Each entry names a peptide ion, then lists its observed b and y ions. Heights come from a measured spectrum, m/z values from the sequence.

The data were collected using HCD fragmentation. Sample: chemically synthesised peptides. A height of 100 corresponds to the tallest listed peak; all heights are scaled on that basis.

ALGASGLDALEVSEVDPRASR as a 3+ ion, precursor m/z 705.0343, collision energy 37
175.119 = 33% (y1);
185.128 = 41% (b2);
242.150 = 46% (b3);
293.675 = 60% (y5 2+);
313.187 = 6% (b4);
333.188 = 6% (y3);
558.294 = 10% (y10 2+);
586.342 = 100% (y5);
622.815 = 9% (y11 2+);
679.357 = 9% (y12 2+);
714.876 = 17% (y13 2+);
772.389 = 24% (y14 2+);
828.931 = 8% (y15 2+);
857.442 = 11% (y16 2+);
900.958 = 9% (y17 2+);
964.987 = 11% (y19 2+);
1115.580 = 6% (y10)

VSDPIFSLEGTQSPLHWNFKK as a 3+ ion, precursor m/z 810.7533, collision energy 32
147.113 = 19% (y1);
187.108 = 100% (b2);
275.208 = 12% (y2);
302.135 = 15% (b3);
422.276 = 6% (y3);
536.319 = 10% (y4);
721.881 = 12% (y12 2+);
722.398 = 35% (y5);
786.402 = 18% (y13 2+);
842.944 = 15% (y14 2+);
859.456 = 12% (b8);
859.457 = 12% (y6);
886.460 = 34% (y15 2+);
959.994 = 53% (y16 2+);
1016.536 = 11% (y17 2+);
1065.062 = 10% (y18 2+);
1069.594 = 20% (y8);
1156.626 = 15% (y9);
1442.754 = 14% (y12)

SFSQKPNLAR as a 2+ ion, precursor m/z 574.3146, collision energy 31
175.119 = 8% (y1);
235.108 = 21% (b2);
246.156 = 3% (y2);
285.672 = 1% (y5 2+);
322.140 = 4% (b3);
349.719 = 4% (y6 2+);
413.748 = 2% (y7 2+);
450.198 = 3% (b4);
457.264 = 29% (y8 2+);
473.283 = 2% (y4);
530.799 = 7% (y9 2+);
570.336 = 100% (y5);
578.293 = 1% (b5);
675.346 = 1% (b6);
698.431 = 23% (y6);
826.489 = 11% (y7);
902.473 = 1% (b8);
913.521 = 26% (y8);
973.510 = 1% (b9)